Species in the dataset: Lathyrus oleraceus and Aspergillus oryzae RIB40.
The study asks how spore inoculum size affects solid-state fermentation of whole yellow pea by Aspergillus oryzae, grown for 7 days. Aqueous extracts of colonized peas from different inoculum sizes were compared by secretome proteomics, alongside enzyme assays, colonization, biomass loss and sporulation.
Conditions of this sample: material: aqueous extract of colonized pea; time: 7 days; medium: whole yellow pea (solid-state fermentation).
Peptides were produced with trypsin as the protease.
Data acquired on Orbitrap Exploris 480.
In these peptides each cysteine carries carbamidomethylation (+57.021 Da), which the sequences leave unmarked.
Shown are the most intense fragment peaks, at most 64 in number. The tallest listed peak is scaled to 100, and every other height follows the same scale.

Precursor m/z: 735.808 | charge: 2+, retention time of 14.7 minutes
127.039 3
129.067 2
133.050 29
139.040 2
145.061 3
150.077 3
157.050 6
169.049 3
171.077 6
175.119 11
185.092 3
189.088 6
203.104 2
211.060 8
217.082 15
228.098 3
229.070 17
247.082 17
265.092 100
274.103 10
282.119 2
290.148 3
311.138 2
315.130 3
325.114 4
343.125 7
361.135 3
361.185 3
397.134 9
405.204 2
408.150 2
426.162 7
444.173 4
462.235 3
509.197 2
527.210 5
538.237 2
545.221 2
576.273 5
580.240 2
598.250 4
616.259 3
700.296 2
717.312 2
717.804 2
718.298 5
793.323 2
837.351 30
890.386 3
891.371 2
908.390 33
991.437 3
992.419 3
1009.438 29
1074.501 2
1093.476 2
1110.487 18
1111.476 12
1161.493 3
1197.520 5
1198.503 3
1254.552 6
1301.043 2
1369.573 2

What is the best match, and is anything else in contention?
- TDGSTTATCNTADR	secure

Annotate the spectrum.
mz,ion
145.061,internal GS
175.119,y1
185.092,internal TT-H2O
189.088,a2
203.104,internal TT
217.082,b2
274.103,b3
290.148,y2
343.125,b4-H2O
361.135,b4
361.185,y3
444.173,b5-H2O
462.235,y4
545.221,b6-H2O
576.273,y5
616.259,b7-H2O
717.312,b8-H2O
718.298,y6-H2O
837.351,y7
890.386,y8-H2O
891.371,y8-NH3
908.390,y8
991.437,y9-H2O
992.419,y9-NH3
1009.438,y9
1110.487,y10
1197.520,y11
1254.552,y12
1369.573,y13

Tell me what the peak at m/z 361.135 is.
That peak, m/z 361.135, is b4: the first 4 residues (TDGS), charge 1+.

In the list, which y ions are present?
y1, y2, y3, y4, y5, y7, y8, y9, y10, y11, y12 and y13.